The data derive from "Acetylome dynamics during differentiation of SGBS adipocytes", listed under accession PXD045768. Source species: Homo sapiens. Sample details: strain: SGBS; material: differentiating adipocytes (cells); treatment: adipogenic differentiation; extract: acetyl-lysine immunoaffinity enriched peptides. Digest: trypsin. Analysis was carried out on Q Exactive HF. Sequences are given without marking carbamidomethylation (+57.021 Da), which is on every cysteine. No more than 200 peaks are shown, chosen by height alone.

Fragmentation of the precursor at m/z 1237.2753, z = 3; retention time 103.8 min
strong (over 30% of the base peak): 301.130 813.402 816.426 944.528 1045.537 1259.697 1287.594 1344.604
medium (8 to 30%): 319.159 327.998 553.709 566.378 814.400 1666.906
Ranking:
#1 HYGIGWVSMANAGPDTNGSQFFITLTKPTWLDGK, probability 90%
Elemental formula: C170H249N43O49S
Error: +0.2 ppm
Explained intensity: 80%
Bond coverage: 9 of 33
Species: Homo sapiens
Stretches of unproven order: H1-Y2, G3-V7, S8-A12, P14-Q20, F21-I23, T24-T26, P28-L31, D32-K34
Annotation:
| m/z | ion |
|---|---|
| 301.130 | b2 |
| 319.159 | y3 |
| 813.402 | b7 |
| 814.400 | b7 isotope |
| 816.426 | y7 |
| 944.528 | y8 |
| 1259.697 | y11 |
| 1287.594 | b12 |
| 1344.604 | b13 |
| 1666.906 | y14 |